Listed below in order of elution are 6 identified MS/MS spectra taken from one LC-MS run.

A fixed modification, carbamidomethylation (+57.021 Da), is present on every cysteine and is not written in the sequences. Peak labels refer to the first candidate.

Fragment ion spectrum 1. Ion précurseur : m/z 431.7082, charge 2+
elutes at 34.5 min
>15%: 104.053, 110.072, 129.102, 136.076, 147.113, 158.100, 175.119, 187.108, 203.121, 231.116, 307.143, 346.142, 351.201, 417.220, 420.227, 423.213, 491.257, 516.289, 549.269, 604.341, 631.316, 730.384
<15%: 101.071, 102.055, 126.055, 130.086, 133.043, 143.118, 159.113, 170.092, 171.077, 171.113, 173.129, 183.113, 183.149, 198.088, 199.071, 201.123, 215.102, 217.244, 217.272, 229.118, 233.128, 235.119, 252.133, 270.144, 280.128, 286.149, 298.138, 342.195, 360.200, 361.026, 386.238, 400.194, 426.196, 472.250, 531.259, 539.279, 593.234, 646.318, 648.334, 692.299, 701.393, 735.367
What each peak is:
175.12 → y1
593.23 → y4
692.30 → y5
171.11 → b2
286.15 → y2-H2O
143.12 → a2
102.06 → E immonium
133.04 → C(cam) immonium
Proposed sequence: GLVCEER, fairly high
Calculated monoisotopic mass: 861.4015 Da; Precursor mass error: +0.5 ppm
Apparently also in the isolation window: MVDVGGQR (2+), giving b2 231.12, b3 346.14, y3 360.20, y4 417.22, y5 516.29, y6 631.32, y7 730.38

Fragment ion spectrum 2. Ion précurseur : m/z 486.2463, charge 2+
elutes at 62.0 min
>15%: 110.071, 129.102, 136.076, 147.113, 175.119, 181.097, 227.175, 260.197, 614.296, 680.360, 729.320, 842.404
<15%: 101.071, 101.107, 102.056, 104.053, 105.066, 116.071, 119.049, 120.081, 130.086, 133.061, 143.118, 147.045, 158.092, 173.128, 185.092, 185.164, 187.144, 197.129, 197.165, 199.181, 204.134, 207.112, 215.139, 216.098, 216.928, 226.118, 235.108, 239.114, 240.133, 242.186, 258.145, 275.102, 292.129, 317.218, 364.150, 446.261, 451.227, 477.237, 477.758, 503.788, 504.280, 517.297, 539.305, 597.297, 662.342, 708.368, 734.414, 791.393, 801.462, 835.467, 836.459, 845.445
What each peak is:
147.11 → y1
204.13 → y2
317.22 → y3
446.26 → y4
517.30 → y5
680.36 → y6
292.13 → b2
129.10 → y1-H2O
130.09 → y1-NH3
791.39 → y7-NH3
275.10 → b2-NH3
477.24 → p-H2O²⁺
364.15 → internal YAE
101.07 → Q immonium
101.11 → K immonium
102.06 → E immonium
136.08 → Y immonium
Proposed sequence: YQYAELGK, high
Calculated monoisotopic mass: 970.4760 Da; Precursor mass error: +2.1 ppm

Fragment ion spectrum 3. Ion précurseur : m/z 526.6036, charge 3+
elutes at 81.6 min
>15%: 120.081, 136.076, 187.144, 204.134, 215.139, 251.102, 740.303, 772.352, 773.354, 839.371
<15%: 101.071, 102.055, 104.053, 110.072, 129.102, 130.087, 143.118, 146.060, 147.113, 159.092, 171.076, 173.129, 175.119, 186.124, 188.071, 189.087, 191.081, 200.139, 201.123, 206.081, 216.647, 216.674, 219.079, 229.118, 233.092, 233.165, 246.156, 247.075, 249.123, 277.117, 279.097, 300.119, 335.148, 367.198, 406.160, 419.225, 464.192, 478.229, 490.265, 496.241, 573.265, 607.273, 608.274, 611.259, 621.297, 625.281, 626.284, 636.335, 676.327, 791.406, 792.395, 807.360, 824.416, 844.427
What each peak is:
147.11 → y1
419.23 → y4
490.27 → y5
621.30 → y6
791.41 → y8
573.27 → b5
844.43 → b8
129.10 → y1-H2O
130.09 → y1-NH3
101.07 → Q immonium
102.06 → E immonium
104.05 → M immonium
Proposed sequence: TRGEELTGLMAGSQK, fairly high
Calculated monoisotopic mass: 1576.7879 Da; Precursor mass error: +0.7 ppm
Apparently also in the isolation window: TIVEFECR (2+), giving y1 175.12, b2 215.14, y2 335.15, y3 464.19, y4 611.26, y5 740.30, y6 839.37

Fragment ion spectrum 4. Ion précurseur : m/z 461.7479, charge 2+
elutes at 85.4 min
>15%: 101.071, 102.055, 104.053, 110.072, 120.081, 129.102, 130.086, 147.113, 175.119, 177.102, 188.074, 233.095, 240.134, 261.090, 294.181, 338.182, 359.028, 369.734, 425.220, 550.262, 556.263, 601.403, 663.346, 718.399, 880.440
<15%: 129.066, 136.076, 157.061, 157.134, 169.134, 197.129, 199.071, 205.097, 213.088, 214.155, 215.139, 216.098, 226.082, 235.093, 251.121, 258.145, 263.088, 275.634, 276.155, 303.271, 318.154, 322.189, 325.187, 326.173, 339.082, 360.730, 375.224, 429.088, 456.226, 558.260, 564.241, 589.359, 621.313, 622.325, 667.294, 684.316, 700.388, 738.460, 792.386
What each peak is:
147.11 → y1
276.16 → y2
375.22 → y3
589.36 → y5
718.40 → y6
205.10 → b2
129.10 → y1-H2O
130.09 → y1-NH3
258.15 → y2-H2O
700.39 → y6-H2O
177.10 → a2
102.06 → E immonium
120.08 → F immonium
Proposed sequence: GFETLVEK, high
Calculated monoisotopic mass: 921.4807 Da; Precursor mass error: +0.5 ppm
Apparently also in the isolation window: NEEKPVQMMFK (3+), giving y2 294.18, y3 425.22, y4 556.26, y5 684.32, y7 880.44

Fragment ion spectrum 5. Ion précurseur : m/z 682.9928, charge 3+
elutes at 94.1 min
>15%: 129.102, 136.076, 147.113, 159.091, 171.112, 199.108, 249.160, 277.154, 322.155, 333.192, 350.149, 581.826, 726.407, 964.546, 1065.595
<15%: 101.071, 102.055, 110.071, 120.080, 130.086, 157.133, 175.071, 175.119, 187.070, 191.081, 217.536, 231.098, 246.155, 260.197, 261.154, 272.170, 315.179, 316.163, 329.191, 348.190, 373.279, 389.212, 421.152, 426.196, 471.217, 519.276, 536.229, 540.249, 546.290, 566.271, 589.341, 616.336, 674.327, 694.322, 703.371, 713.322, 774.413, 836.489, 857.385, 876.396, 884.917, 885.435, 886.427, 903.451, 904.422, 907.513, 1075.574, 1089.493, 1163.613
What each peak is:
147.11 → y1
261.15 → y2
389.21 → y3
616.34 → y5
703.37 → y6
774.41 → y7
903.45 → y8
471.22 → b5
129.10 → y1-H2O
130.09 → y1-NH3
885.44 → y8-H2O
886.43 → y8-NH3
101.07 → a2
102.06 → E immonium
Proposed sequence: AGNDLIESSAGEEASNLQNK, fairly high
Calculated monoisotopic mass: 2045.9502 Da; Precursor mass error: +3.1 ppm
Apparently also in the isolation window: DSPTGANSYVIIK (2+), giving y2 260.20, y3 373.28, y7 836.49, y9 964.55, y10 1065.60

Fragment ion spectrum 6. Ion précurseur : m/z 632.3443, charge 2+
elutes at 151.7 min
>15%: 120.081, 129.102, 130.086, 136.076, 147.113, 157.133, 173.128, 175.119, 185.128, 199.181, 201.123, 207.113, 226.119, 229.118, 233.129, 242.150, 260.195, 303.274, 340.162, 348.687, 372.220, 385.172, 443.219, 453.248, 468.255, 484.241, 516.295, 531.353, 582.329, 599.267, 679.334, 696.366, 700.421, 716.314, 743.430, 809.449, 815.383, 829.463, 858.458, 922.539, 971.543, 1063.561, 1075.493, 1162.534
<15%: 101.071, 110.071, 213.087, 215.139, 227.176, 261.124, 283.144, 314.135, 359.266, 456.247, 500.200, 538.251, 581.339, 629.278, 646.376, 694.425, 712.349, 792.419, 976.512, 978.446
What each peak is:
175.12 → y1
516.30 → y4
700.42 → y6
829.46 → y7
976.51 → y8
1063.56 → y9
201.12 → b2
173.13 → a2
120.08 → F immonium
Proposed sequence: TVSFEALPIMR, high
Calculated monoisotopic mass: 1262.6693 Da; Precursor mass error: +3.8 ppm
Apparently also in the isolation window: DIKPQNLLLDPDTAVLK (3+), giving y1 147.11, b2 229.12, y2 260.20, y3 359.27, y5 531.35, y6 646.38, b6 696.37, y7 743.43, b7 809.45, y8 858.46, b8 922.54, y9 971.54

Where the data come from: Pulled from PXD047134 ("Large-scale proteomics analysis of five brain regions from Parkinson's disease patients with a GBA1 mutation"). Source species: Homo sapiens. The sample: material: brain tissue; clinical group: control. Proteolysis: trypsin. Acquisition: HCD on Q Exactive HF.